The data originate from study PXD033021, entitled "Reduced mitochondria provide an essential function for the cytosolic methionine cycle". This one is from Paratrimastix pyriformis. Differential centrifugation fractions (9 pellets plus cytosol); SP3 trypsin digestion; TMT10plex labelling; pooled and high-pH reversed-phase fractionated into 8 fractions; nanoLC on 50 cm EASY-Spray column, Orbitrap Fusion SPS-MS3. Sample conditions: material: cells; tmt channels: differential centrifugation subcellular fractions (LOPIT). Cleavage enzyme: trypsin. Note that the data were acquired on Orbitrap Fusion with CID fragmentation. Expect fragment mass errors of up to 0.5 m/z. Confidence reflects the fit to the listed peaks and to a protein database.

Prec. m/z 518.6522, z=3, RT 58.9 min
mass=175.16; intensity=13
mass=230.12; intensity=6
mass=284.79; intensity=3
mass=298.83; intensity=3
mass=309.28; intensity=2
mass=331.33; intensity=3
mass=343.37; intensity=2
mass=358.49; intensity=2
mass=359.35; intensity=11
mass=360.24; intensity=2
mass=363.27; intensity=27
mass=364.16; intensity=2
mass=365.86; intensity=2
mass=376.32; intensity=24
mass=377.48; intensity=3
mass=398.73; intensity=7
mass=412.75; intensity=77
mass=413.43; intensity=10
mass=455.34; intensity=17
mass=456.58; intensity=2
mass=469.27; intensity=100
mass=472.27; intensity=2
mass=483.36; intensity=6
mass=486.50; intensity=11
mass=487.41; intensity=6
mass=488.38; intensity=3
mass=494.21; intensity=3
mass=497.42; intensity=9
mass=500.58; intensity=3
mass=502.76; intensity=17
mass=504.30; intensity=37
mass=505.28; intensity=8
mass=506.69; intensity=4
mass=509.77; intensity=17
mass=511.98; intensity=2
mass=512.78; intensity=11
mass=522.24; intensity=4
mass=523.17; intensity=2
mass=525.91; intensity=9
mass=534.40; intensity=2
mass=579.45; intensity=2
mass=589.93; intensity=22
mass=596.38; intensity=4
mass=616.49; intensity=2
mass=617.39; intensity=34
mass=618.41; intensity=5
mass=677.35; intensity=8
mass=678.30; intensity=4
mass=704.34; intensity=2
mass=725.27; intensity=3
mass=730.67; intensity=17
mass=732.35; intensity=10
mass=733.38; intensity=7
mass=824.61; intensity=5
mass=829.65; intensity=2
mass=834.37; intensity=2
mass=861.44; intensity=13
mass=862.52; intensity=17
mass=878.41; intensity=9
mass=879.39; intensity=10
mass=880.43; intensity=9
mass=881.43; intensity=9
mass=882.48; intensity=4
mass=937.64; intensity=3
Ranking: {"(+229.16)-QTHEVILQK(+229.16)": 0.99}
PTMs: a TMT 6/10/11-plex tag on the N-terminus and a TMT 6/10/11-plex tag on K9 | Formula: C64[13C]8H122N16[15N]2O19 | Precursor error: +0.3 ppm | Matched intensity: 59% | Backbone bonds with an ion: 6 of 8 | Neutral mass: 1552.935 Da
Peak identities:
mz,ion
359.35,y1-NH3
360.24,y1-NH3 M+1
363.27,b4 2+
376.32,y1
377.48,y1 M+1
412.75,b5 2+
469.27,b6 2+
504.30,y2
505.28,y2 M+1
512.78,prec-H2O 3+
525.91,b7 2+
589.93,b8 2+ or y8-H2O 2+
596.38,b3
617.39,y3
618.41,y3 M+1
725.27,b4
730.67,y4
824.61,b5
829.65,y5
937.64,b6